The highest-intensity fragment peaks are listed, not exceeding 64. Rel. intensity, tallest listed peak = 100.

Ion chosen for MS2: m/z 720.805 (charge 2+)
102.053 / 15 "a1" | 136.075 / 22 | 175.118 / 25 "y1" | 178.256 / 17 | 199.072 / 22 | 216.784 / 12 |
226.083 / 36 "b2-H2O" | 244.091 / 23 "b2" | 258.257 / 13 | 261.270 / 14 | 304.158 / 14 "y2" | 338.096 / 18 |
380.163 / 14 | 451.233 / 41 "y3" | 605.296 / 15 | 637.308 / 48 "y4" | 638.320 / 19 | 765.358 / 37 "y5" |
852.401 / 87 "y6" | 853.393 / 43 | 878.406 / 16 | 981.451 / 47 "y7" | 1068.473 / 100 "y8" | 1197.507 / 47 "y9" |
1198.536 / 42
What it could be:
#1 ENESESQWFER [99%]
PTMs: none
Intensity explained: 66%
Bond coverage: 9 of 10
Observed mass: 1439.595 Da
Order not shown by the fragments: E1-N2

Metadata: Sample conditions: organism: Saccharomyces cerevisiae. Proteins were cut into peptides with trypsin. Acquired with HCD fragmentation.